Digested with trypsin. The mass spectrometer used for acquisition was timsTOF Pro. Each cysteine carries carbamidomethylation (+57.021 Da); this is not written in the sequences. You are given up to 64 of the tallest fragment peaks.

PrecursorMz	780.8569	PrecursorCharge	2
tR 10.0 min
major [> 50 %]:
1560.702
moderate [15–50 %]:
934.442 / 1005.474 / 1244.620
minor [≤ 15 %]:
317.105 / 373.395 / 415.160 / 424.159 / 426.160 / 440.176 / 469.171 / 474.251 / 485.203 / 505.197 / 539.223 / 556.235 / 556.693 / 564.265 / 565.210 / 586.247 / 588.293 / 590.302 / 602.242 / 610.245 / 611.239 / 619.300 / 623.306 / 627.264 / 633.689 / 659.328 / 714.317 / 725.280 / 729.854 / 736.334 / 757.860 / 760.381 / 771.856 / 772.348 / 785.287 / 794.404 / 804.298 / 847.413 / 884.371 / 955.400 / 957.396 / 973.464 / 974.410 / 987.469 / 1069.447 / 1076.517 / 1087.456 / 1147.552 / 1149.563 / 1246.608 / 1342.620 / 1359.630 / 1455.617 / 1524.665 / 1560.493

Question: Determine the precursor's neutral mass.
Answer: Result 1559.699 Da; calc: (m/z − 1.00728) × 2.

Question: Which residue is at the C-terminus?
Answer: Lysine (K).

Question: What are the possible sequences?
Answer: SNDPAAASSTANPTEK (high, 99%)

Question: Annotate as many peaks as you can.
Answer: 317.105 is b3; 474.251 is y4; 485.203 is b5; 556.235 is b6; 588.293 is y5; 610.245 is b7-17; 627.264 is b7; 659.328 is y6; 714.317 is b8; 760.381 is y7; 771.856 is p-18^2; 772.348 is p-17^2; 847.413 is y8; 884.371 is b10-18; 934.442 is y9; 955.400 is b11-18; 987.469 is y10-18; 1005.474 is y10; 1069.447 is b12-18; 1076.517 is y11; 1087.456 is b12; 1147.552 is y12; 1244.620 is y13; 1342.620 is y14-17; 1359.630 is y14; 1560.702 is p

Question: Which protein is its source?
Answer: Uncharacterized protein (PDIGIT_LOCUS11957, A0A9W4UQ97), residues 11 to 26.

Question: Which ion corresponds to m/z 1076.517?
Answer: Peak at m/z 1076.517, assigned y11: the last 11 residues (AASSTANPTEK), charge 1+.